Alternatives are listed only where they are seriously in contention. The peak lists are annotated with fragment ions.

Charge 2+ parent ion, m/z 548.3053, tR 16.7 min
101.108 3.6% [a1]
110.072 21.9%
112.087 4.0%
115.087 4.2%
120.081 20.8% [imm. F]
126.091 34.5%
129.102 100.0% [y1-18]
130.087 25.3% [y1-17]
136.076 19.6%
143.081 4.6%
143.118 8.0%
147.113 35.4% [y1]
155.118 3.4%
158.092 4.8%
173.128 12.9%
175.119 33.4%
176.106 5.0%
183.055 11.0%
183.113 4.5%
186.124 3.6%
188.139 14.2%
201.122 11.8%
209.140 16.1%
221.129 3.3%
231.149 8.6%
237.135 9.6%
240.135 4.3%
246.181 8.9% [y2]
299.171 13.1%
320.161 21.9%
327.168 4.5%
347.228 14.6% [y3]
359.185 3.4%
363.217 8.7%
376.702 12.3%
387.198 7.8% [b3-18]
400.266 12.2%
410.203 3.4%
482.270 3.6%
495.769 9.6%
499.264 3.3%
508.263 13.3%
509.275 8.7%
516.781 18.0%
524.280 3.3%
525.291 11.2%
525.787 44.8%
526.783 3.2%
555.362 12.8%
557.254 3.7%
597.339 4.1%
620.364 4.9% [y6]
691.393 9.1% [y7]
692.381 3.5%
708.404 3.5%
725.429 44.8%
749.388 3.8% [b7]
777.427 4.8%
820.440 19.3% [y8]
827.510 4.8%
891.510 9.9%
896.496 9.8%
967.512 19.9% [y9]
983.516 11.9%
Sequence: KFEASSVTVK
Match confidence: 99%
Molecular formula: C49H82N12O16
Monoisotopic mass: 1094.5972 Da
Error: -1.0 ppm
Cleavages seen: 7 of 9
Source protein: Uncharacterized protein (PTTT1_LOCUS2466, A0A8J9X2L6)
Precursor neutral mass: 1094.596 Da

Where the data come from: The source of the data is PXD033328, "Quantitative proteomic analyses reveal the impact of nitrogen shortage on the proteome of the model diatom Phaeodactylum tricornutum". Species of origin: Phaeodactylum tricornutum. The sample: strain: Pt1 CCMP2561; material: cells; time: 7 days. Peptides were produced with trypsin as the protease. Spectra were recorded on Q Exactive HF using HCD fragmentation.